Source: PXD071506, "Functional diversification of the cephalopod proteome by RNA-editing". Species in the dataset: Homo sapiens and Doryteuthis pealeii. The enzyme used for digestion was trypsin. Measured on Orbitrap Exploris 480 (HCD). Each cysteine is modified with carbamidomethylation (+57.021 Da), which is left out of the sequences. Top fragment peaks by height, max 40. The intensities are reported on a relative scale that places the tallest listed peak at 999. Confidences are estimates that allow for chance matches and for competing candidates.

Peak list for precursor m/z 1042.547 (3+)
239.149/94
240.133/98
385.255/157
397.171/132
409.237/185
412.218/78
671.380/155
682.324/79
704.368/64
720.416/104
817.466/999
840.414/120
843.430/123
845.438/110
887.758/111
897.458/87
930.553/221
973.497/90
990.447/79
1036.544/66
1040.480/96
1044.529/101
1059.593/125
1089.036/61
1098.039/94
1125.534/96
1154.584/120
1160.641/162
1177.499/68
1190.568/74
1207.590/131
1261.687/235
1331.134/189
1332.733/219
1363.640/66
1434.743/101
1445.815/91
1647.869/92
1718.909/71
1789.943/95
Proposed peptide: KEAAENSLVAYKAASDIAMTELPPTHPIR at M+2 90%
PTMs: none
Formula: C137H223N37O44S
Share of listed intensity explained: 38%
Bond coverage: 6 of 28
Protein match: 14-3-3 protein epsilon (YWHAE, P62258)
Annotated peaks:
  385.255 y3
  720.416 y6
  817.466 y7
  409.237 y7++
  930.553 y8
  1059.593 y9
  1160.641 y10
  240.133 b2-H2O